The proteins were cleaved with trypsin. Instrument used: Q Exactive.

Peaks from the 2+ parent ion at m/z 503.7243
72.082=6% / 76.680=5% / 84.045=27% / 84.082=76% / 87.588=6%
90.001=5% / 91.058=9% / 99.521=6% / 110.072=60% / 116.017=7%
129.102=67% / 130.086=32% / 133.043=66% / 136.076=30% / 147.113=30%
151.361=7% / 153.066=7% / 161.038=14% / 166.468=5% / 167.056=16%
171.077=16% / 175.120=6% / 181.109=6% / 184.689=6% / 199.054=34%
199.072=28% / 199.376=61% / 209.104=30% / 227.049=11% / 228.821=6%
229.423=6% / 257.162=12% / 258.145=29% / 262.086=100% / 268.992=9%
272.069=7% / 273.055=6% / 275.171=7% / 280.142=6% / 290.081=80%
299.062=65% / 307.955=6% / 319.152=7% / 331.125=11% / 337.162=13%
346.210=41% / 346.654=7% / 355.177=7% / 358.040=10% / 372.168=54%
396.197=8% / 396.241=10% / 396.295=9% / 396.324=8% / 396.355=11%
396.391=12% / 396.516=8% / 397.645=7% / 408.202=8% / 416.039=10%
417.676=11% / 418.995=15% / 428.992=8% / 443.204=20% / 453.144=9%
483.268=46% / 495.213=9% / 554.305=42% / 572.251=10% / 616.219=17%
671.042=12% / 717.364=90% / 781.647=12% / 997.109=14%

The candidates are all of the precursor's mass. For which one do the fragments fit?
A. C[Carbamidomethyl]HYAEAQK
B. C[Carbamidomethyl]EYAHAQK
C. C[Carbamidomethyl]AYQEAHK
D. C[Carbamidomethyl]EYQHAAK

B fits best.

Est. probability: 0.99
Peaks accounted for: [(147.113, "y1+"), (275.171, "y2+"), (346.210, "y3+"), (483.268, "y4+"), (554.305, "y5+"), (717.364, "y6+"), (290.081, "b2+"), (453.144, "b3+"), (331.125, "b5++"), (129.102, "y1-H2O+"), (130.086, "y1-NH3+"), (257.162, "y2-H2O+"), (258.145, "y2-NH3+"), (272.069, "b2-H2O+"), (133.043, "a1+"), (262.086, "a2+"), (495.213, "p-NH3++"), (181.109, "int(AH-CO)"), (209.104, "int(AH)"), (280.142, "int(AHA)"), (337.162, "int(HAQ)"), (372.168, "int(YAH)"), (408.202, "int(AHAQ)"), (443.204, "int(YAHA)"), (84.045, "E-H2O immonium"), (84.082, "K-NH3 immonium"), (110.072, "H immonium"), (136.076, "Y immonium")]